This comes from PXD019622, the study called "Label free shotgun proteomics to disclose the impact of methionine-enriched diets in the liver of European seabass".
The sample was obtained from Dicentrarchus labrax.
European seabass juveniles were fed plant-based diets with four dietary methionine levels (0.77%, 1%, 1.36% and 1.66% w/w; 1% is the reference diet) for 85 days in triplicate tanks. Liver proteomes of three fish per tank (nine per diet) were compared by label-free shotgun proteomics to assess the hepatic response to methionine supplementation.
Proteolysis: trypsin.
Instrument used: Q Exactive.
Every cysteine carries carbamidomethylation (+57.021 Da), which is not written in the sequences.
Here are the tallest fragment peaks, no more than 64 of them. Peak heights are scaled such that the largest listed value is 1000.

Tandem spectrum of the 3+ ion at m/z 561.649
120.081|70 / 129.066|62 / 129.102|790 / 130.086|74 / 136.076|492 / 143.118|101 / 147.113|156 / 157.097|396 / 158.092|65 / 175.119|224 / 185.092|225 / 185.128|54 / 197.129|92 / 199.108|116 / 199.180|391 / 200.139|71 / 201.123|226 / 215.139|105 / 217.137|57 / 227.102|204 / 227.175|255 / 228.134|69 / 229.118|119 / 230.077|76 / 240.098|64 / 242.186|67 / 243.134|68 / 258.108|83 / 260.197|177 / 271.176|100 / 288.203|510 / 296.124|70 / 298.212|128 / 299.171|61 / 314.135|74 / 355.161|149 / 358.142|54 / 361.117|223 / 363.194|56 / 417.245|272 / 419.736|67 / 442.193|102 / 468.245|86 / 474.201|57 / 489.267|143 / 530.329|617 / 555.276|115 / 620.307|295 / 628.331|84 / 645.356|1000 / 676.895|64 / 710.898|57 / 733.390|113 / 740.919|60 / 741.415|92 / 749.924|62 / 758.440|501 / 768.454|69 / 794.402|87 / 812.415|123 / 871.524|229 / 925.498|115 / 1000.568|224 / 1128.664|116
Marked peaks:
175.12 → y1 +R
288.20 → y2 +L
417.25 → y3 +E
530.33 → y4 +L
645.36 → y5 +D
758.44 → y6 +L
871.52 → y7 +L
1000.57 → y8 +E
1128.66 → y9 +K
749.92 → y12(2+) +EQL
185.09 → b2 +SP
314.14 → b3 +E
442.19 → b4 +Q
555.28 → b5 +L
812.42 → b7 +KE
925.50 → b8 +L
158.09 → y1-NH3
271.18 → y2-NH3
628.33 → y5-NH3
741.42 → y6-NH3
676.90 → y11-NH3(2+)
740.92 → y12-H2O(2+)
296.12 → b3-H2O
794.40 → b7-H2O
157.10 → a2
199.11 → int PE-CO
199.18 → int LL-CO
201.12 → int LD-CO
215.14 → int EL-CO
227.10 → int PE
227.18 → int LL
229.12 → int LD
240.10 → int EQ-H2O
242.19 → int LK
243.13 → int EL
258.11 → int EQ
355.16 → int PEQ
468.25 → int PEQL
Candidate: SPEQLKELLDLELR, probability 99%
PTMs: none; Formula: C74H127N19O25; Calculated mass: 1681.9251 Da; Bond coverage: 12 of 13; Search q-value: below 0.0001; Species: Dicentrarchus labrax; Neutral mass: 1681.925 Da; Order not fixed by the main ion series: S1-P2